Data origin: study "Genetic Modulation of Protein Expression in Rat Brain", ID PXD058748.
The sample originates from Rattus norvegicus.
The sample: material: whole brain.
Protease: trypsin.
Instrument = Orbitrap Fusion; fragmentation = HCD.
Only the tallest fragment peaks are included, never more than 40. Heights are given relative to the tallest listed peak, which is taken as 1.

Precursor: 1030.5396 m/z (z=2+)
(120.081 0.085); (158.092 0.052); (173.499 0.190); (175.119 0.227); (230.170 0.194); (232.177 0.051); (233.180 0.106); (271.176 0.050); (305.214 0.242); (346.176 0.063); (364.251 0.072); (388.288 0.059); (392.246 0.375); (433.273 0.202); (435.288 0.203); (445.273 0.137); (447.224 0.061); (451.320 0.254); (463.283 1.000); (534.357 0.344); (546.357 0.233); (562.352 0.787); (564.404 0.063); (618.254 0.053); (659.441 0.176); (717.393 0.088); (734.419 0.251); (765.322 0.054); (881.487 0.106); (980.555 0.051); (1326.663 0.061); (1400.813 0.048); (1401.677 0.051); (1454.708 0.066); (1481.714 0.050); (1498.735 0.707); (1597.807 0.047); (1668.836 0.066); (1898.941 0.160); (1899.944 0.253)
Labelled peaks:
* 175.119 = y1
* 734.419 = y6
* 881.487 = y7
* 980.555 = y8
* 1401.677 = y12
* 1498.735 = y13
* 1597.807 = y14
* 1668.836 = y15
* 392.246 = b1
* 463.283 = b2
* 562.352 = b3
* 1326.663 = b10
* 158.092 = y1-NH3
* 271.176 = y2-NH3
* 717.393 = y6-NH3
* 1481.714 = y13-NH3
* 445.273 = b2-H2O
* 364.251 = a1
* 435.288 = a2
* 534.357 = a3
* 346.176 = FPT internal
* 447.224 = PTFT internal
* 618.254 = PSSSC(cam)V internal
* 120.081 = immonium F
* 305.214 = whole tag
Likeliest peptide: (tmtpro)-SAVPSSSC(cam)VFPTFTLR
Probability: 99%
Lower-ranked matches: none found
Modifications: a TMTpro tag on the N-terminus and carbamidomethylation on C8
Formula: C86[13C]7H147N21[15N]2O27S
Precursor mass error: -4.2 ppm
Share of listed intensity explained: 71%
Bonds covered: 8 of 15